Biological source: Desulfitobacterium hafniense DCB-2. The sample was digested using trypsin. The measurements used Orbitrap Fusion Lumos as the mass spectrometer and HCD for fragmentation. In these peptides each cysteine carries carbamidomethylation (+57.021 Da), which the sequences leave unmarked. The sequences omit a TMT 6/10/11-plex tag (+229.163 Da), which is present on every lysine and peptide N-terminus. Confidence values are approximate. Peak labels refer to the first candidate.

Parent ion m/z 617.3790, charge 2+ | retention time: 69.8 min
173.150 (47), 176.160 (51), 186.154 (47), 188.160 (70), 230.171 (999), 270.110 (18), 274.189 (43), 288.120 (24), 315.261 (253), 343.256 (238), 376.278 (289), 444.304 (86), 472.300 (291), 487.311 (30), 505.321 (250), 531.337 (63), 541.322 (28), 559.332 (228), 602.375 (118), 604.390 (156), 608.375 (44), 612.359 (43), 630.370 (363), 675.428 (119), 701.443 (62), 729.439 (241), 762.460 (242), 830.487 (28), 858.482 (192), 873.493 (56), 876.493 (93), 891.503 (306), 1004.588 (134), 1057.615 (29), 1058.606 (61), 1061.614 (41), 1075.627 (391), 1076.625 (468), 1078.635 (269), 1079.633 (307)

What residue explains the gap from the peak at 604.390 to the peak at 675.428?
The gap equals 71.038 and corresponds to alanine (A), which has a residue mass of 71.037.

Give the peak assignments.
y1+ +K (376.278); y2+ +E (505.321); y3+ +V (604.390); y4+ +A (675.428); y5+ +S (762.460); y6+ +E (891.503); b1+ +I (343.256); b2+ +E (472.300); b3+ +S (559.332); b4+ +A (630.370); b5+ +V (729.439); b6+ +E (858.482); y2-H2O+ (487.311); y6-H2O+ (873.493); b3-H2O+ (541.322); b4-H2O+ (612.359); a1+ (315.261); a2+ (444.304); a3+ (531.337); a4+ (602.375); a5+ (701.443); a6+ (830.487); precursor-H2O++ (608.375); int ESA-H2O (270.110); int ESA (288.120); intact tag (230.171)

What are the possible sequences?
  IESAVEK - almost certain, 99%

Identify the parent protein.
3-isopropylmalate dehydrogenase (leuB, Q24XT2), residues 314 to 320.

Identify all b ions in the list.
b1, b2, b3, b4, b5 and b6.